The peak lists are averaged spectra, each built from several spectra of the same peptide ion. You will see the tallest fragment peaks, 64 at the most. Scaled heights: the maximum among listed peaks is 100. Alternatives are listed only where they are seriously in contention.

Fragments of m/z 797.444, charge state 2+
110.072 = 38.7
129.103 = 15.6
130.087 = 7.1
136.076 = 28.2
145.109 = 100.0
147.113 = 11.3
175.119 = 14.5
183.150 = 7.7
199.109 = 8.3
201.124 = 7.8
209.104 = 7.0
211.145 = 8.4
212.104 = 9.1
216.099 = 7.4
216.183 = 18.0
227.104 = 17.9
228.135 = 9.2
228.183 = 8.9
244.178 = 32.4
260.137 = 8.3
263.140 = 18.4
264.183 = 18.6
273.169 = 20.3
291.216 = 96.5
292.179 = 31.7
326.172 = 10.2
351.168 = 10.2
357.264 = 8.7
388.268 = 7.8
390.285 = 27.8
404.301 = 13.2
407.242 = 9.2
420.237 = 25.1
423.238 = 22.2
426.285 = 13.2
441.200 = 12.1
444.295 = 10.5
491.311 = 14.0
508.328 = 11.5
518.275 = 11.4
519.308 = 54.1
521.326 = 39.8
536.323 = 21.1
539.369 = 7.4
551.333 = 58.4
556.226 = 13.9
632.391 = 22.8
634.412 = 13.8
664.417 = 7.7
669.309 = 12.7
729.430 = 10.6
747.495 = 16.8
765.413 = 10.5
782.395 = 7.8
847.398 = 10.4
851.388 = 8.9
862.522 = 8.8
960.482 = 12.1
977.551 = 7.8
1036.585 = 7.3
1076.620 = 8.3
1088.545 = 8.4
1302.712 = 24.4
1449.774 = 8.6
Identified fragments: {"y1 +K(itraq4)": 291.216, "y2 +V": 390.285, "y3 +M": 521.326, "y4 +I": 634.412, "y5 +L": 747.495, "y6 +D": 862.522, "y7 +D": 977.551, "y8 +V": 1076.620, "y10 +PE": 1302.712, "b1 +(itraq4)-F": 292.179, "b3 +PE": 518.275, "b6 +VDD": 847.398, "b7 +L": 960.482, "a1": 264.183, "internal-PEV": 326.172, "internal-PEVD": 441.200, "internal-PEVDD": 556.226, "internal-PEVDDL": 669.309, "tag ion": 145.109}
Match: (itraq4)-FPEVDDLIMVK(itraq4) 99%
Mods: an iTRAQ 4-plex tag on the N-terminus and an iTRAQ 4-plex tag on K11; Intensity explained: 41%; Backbone bonds with an ion: 9 of 10; Protein match: Eukaryotic translation initiation factor 2 subunit 1 (eIF2alpha, Q8IBH7); Protein positions: 20-30; Organism: Plasmodium falciparum; Stretches of unproven order: P2-E3

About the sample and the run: The sample was obtained from Plasmodium falciparum. The experiment used HCD for fragmentation.